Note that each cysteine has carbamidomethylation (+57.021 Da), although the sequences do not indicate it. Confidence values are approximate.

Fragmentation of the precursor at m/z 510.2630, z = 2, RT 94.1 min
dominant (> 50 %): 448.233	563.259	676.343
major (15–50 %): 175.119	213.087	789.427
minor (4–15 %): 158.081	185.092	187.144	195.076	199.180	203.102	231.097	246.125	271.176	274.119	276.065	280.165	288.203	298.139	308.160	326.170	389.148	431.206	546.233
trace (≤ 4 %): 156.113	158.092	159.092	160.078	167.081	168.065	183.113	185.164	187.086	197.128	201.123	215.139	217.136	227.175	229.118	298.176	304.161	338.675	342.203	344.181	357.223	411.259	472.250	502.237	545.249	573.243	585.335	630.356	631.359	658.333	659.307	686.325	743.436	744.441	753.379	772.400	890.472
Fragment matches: 175.119 is y1, 288.203 is y2, 448.233 is y3, 563.259 is y4, 676.343 is y5, 338.675 is y5++, 789.427 is y6, 890.472 is y7, 231.097 is b2, 344.181 is b3, 158.092 is y1-NH3, 271.176 is y2-NH3, 431.206 is y3-NH3, 545.249 is y4-H2O, 546.233 is y4-NH3, 658.333 is y5-H2O, 772.400 is y6-NH3, 213.087 is b2-H2O, 326.170 is b3-H2O, 203.102 is a2, 187.144 is int(TL-CO), 197.128 is int(TL-H2O), 199.180 is int(LL-CO), 201.123 is int(LD-CO), 215.139 is int(TL), 227.175 is int(LL), 229.118 is int(LD), 276.065 is int(DC), 342.203 is int(LLD), 389.148 is int(LDC)
Likeliest peptide: ETLLDCLR [0.99]
Elemental formula: C42H74N12O15S | Calculated mass: 1018.5117 Da | Matched intensity: 81% | Cleavages seen: 7 of 7 | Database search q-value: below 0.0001 | Source protein: Xanthine dehydrogenase family protein, small subunit (SPOA0413, Q5LKG8) | Position in protein: 23-30 | Species: Ruegeria pomeroyi | Residues the ladder does not order: none

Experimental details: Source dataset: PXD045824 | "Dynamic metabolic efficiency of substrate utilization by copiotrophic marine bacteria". Organisms in this study: Alteromonas macleodii and Ruegeria pomeroyi DSS-3. Sample details: strain: DSS-3; material: cells; medium: acetate. The digesting enzyme was trypsin. Measurements were performed with Orbitrap Fusion as the instrument.